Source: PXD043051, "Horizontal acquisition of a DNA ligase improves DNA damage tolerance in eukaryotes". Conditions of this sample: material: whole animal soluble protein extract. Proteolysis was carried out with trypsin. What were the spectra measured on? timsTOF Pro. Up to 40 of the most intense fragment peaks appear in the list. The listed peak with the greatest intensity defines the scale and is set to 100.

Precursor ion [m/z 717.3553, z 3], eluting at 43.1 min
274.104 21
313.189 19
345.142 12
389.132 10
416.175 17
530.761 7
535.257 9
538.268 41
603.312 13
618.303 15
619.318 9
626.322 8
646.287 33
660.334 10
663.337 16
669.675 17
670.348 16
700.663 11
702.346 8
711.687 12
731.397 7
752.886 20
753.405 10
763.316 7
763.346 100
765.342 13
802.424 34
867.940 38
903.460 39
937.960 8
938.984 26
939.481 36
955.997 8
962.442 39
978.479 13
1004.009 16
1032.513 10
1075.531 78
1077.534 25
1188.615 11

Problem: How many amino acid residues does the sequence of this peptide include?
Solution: Peptide length = 19 residues.

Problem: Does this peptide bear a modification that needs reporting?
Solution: Yes, the peptide carries carbamidomethylation on K8 and carbamidomethylation on C16.

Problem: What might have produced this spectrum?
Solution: SGEAAMVK[+57.0215]MIPSKPMC[+57.0215]VEK, probability 90%

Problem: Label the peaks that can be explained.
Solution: y4+ 535.26, y6+ 763.35, y8+ 978.48, y10+ 1188.62, y11++ 660.33, y12++ 752.89, y13++ 802.42, y14++ 867.94, y15++ 903.46, y16++ 938.98, y16+++ 626.32, b3+ 274.10, b4+ 345.14, b5+ 416.18, b7+ 646.29, b9+ 962.44, b10+ 1075.53, b10++ 538.27, b17++ 937.96, parent-NH3+++ 711.69, internal-PSK 313.19, internal-PMC[+57.0215] 389.13, y16++ iso1 939.48